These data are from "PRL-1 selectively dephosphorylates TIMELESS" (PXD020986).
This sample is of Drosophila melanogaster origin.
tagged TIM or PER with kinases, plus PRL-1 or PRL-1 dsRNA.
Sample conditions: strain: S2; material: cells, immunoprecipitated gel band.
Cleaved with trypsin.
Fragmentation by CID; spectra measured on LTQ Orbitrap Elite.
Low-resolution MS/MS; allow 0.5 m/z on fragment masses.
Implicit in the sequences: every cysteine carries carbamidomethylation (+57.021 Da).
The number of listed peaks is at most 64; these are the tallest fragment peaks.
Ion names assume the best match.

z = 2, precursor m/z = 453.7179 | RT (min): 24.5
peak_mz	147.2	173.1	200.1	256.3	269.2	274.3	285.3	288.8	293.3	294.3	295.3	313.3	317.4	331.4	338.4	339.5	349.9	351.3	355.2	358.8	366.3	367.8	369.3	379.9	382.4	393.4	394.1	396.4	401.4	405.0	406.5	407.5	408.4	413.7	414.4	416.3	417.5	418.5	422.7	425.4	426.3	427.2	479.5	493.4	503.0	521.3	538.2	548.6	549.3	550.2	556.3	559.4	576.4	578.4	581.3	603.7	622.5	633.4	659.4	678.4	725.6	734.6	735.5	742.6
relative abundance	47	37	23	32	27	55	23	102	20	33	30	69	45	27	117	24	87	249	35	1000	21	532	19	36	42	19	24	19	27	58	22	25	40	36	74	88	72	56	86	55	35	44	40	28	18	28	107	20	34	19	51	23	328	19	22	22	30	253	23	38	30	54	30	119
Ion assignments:
y1+	147.2
y2+	294.3
y3+	351.3
y5+	576.4
y5++	288.8
y6+	633.4
y7+	734.6
y7++	367.8
b2+	173.1
b3+	274.3
b6+	556.3
y5-NH3+	559.4
y7-H2O++	358.8
y8-H2O++	416.3
b3-H2O+	256.3
b4-H2O+	313.3
b6-H2O+	538.2
b8-H2O+	742.6
y7+ M+1	735.5
Rank 1: GDTGPQGFK, confident, 99%
Modifications: none; Elemental formula: C39H59N11O14; Monoisotopic mass: 905.4243 Da; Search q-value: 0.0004